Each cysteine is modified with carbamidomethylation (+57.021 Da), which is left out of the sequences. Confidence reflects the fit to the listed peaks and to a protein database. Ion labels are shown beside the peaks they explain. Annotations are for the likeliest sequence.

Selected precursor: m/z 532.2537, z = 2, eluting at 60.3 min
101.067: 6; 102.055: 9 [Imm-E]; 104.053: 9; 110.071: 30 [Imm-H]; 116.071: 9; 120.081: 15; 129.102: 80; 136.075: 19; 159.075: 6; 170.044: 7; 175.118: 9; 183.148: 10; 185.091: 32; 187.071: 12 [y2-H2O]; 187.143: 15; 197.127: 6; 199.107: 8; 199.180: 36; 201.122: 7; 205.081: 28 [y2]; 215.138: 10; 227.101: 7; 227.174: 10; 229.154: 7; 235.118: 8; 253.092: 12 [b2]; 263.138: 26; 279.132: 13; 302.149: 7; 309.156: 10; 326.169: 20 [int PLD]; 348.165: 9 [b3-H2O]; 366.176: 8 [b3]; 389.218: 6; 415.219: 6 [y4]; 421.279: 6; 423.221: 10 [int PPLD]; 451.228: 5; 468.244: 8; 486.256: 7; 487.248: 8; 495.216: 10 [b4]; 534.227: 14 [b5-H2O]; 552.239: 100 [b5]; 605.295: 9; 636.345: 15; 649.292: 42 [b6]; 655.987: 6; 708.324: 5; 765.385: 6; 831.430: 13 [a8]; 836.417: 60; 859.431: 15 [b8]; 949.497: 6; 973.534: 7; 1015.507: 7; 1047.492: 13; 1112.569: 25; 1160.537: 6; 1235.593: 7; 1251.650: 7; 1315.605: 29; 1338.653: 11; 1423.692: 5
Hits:
1) HDLEGPPLDA (almost certain, 99%)
Modified residues: none
Formula: C46H70N12O17
Monoisotopic mass: 1062.4982 Da
Precursor error: -5.0 ppm
Matched intensity: 35%
Taxon: Mus musculus
Measured neutral mass: 1062.493 Da
Stretches of unproven order: H1-D2, P7-L8, D9-A10

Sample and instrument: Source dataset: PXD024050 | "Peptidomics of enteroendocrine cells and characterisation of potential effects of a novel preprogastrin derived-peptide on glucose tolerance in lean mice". Sample from Mus musculus. The experiment did not involve protease digestion of the sample. The mass spectrometer used for acquisition was Q Exactive.